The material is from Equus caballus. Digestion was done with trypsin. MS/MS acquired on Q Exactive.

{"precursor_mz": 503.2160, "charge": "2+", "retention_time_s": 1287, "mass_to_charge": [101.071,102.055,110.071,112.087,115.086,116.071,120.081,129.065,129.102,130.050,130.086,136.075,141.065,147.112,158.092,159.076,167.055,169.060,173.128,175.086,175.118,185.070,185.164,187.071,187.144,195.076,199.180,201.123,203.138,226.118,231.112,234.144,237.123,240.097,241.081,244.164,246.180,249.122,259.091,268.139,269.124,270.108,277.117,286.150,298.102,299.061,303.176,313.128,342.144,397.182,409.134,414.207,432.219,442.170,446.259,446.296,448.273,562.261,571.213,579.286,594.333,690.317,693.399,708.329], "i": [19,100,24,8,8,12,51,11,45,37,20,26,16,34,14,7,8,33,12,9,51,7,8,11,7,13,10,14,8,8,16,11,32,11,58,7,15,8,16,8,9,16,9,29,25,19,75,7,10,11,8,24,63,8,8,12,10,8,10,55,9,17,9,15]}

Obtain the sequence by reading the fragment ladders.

Precursor record: m/z 503.2160 | charge 2+ | neutral mass 1004.417 Da.

Reading the y ions from the C-terminus, with water plus a proton (19.018) as the start:
y1 175.118: +156.100 = R
y2 303.176: +128.058 = Q
y3 432.219: +129.043 = E
y4 579.286: +147.067 = F
y5 708.329: +129.043 = E
Intact peptide (MH+) less the final y ion: 297.10 = maybe C(+57.02) + H; order not shown

The b series goes from the N-terminus, and its starting value is a proton (1.007):
b? 169.060: +168.053 = a gap, left open
b? 298.102: +129.042 = E

Sequence with mass gaps: [gap 168.053]EEFEQR.

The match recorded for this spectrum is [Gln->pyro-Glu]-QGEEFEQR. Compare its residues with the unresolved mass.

Gap 168.053 -> [Gln->pyro-Glu]-QG (168.053)
Total: 1004.420 Da calculated, 1004.417 Da from the precursor.

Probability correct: 0.99
Peak assignments:
- 175.118: y1
- 303.176: y2
- 432.219: y3
- 579.286: y4
- 708.329: y5
- 169.060: b2
- 298.102: b3
- 158.092: y1-17
- 286.150: y2-17
- 414.207: y3-18
- 562.261: y4-17
- 690.317: y5-18
- 409.134: b4-18
- 141.065: a2
- 270.108: a3
- 101.071: imm(Q)
- 102.055: imm(E)
- 112.087: imm(R-17)
- 120.081: imm(F)